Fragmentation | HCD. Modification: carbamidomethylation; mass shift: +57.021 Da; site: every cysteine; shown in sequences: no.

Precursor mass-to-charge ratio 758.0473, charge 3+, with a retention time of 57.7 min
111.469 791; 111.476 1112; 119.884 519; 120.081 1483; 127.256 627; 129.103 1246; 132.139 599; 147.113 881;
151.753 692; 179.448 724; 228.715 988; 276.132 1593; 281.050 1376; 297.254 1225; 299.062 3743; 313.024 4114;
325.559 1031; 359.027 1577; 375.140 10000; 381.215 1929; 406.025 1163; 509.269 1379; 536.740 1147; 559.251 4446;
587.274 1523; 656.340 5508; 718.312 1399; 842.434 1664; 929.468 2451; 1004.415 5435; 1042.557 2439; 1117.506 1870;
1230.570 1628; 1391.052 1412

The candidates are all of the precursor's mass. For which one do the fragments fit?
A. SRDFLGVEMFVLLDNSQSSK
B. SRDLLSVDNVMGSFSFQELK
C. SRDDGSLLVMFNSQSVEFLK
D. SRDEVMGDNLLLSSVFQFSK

Chosen: D (SRDEVMGDNLLLSSVFQFSK).

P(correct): 99%
Peak assignments:
656.340	y5
1004.415	b9
559.251	b10++
929.468	y8
1042.557	y9
381.215	y3
1117.506	b10
842.434	y7
1230.570	b11
276.132	internal FQ
587.274	b5
120.081	imm. F
718.312	b6
509.269	y4
129.103	y1-H2O
147.113	y1